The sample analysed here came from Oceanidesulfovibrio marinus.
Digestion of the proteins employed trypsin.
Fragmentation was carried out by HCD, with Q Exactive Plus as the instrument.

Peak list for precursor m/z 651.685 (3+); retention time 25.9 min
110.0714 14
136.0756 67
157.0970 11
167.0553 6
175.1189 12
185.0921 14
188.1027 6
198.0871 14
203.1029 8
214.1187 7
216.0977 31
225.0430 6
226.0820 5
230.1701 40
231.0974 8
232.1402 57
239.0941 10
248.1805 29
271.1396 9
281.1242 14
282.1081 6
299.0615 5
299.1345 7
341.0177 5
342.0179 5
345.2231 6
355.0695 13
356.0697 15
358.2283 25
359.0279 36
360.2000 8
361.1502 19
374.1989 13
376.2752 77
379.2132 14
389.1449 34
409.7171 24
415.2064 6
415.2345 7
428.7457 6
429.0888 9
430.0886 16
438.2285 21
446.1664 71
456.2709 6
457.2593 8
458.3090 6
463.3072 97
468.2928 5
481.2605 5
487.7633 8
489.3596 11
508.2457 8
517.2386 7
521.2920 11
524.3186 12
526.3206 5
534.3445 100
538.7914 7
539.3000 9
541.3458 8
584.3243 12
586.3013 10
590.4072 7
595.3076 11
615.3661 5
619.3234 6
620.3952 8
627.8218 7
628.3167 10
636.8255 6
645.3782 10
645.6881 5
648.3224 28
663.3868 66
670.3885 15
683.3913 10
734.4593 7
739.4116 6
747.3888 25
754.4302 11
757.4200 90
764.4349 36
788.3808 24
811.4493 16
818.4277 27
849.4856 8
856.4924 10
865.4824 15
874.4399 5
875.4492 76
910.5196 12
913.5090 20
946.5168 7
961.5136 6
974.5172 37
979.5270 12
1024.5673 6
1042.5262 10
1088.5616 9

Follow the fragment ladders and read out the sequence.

The precursor appears at m/z 651.685 with charge 3+; its neutral mass is 1952.033 Da.

With water plus a proton (19.018) as the starting point, the y ladder from the C-terminus reads:
y1 376.2752: +357.2574 = K(+229.16)
y2 463.3072: +87.0320 = S
y3 534.3445: +71.0373 = A
y4 663.3868: +129.0423 = E
y5 764.4349: +101.0481 = T
y6 865.4824: +101.0475 = T
y7 979.5270: +114.0446 = N
Subtract the last y ion from the whole peptide (MH+): 973.51 = a stretch that the mass alone does not identify

Here is the b series, read from the N-terminus and starting from a proton (1.007):
b? 648.3224: +647.3151 = a stretch that the mass alone does not identify
b? 747.3888: +99.0664 = V
b? 818.4277: +71.0389 = A
b? 875.4492: +57.0215 = G
b? 974.5172: +99.0680 = V
b? 1088.5616: +114.0444 = N

Result: {647.3151}VAGVNTTEASK(+229.16), incomplete where a mass is shown.

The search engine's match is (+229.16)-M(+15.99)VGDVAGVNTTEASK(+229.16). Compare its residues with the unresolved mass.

The gap of 647.3151 is (+229.16)-M(+15.99)VGD, calculated 647.315.
Its calculated mass is 1952.029 Da, and the precursor gives 1952.033.

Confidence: 0.99
Labelled peaks:
| m/z | ion |
|---|---|
| 534.3445 | y3 |
| 463.3072 | y2 |
| 376.2752 | y1 |
| 875.4492 | b7 |
| 663.3868 | y4 |
| 230.1701 | intact tag |
| 974.5172 | b8 |
| 764.4349 | y5 |
| 648.3224 | b4 |
| 818.4277 | b6 |
| 747.3888 | b5 |
| 811.4493 | b7-CH4SO |
| 865.4824 | y6 |
| 910.5196 | b8-CH4SO |
| 979.5270 | y7 |
| 584.3243 | b4-CH4SO |
| 754.4302 | b6-CH4SO |
| 683.3913 | b5-CH4SO |
| 645.3782 | y4-H2O |
| 1088.5616 | b9 |
| 271.1396 | GVN internal |
| 946.5168 | a8 |
| 961.5136 | y7-H2O |
| 1024.5673 | b9-CH4SO |
| 481.2605 | y7-H2O++ |